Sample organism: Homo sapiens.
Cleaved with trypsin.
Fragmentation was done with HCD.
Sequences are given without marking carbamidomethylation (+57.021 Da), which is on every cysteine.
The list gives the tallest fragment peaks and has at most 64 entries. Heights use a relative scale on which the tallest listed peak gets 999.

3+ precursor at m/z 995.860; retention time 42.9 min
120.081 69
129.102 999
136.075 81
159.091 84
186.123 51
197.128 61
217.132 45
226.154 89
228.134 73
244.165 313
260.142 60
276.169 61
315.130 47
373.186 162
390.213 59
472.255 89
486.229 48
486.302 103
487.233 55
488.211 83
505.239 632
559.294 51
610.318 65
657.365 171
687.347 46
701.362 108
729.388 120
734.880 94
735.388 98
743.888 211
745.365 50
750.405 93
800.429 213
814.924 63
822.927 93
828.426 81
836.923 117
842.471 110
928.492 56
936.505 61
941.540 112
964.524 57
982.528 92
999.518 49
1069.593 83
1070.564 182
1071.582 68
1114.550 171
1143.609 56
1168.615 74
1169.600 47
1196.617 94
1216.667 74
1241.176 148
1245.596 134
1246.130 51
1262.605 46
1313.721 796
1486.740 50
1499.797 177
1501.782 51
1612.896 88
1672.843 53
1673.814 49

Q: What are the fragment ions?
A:
129.102	y1-H2O
1313.721	y12
505.239	b4
244.165	y2
800.429	b7
743.888	b13(2+)
1499.797	y13
657.365	y12(2+)
1114.550	b10
373.186	b3-NH3
1241.176	y22(2+)
1245.596	b11
729.388	y7
836.923	b14(2+)
941.540	y9
842.471	y8
701.362	b6
486.302	y5
735.388	b13-H2O(2+) isotope
734.880	b13-H2O(2+)
750.405	y13(2+)
226.154	y2-H2O
472.255	internal PFQV
1612.896	y14
159.091	W immonium
488.211	b4-NH3
1069.593	y10
1216.667	y11
228.134	internal VQ
120.081	F immonium
610.318	internal PVVQAD
276.169	b2
936.505	y16(2+)
197.128	internal PV
260.142	internal MK
390.213	b3
928.492	b8
487.233	b4-H2O
1672.843	b14
186.123	internal GK
999.518	b9
315.130	internal QAD
687.347	b12(2+)

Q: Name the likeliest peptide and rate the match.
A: KFNDPVVQADMKLWPFQVINEGGKPK
ID confidence: confident, 99%
Not ruled out: n/a

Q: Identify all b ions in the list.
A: b2, b3, b4, b6, b7, b8, b9, b10, b11, b12, b13 and b14.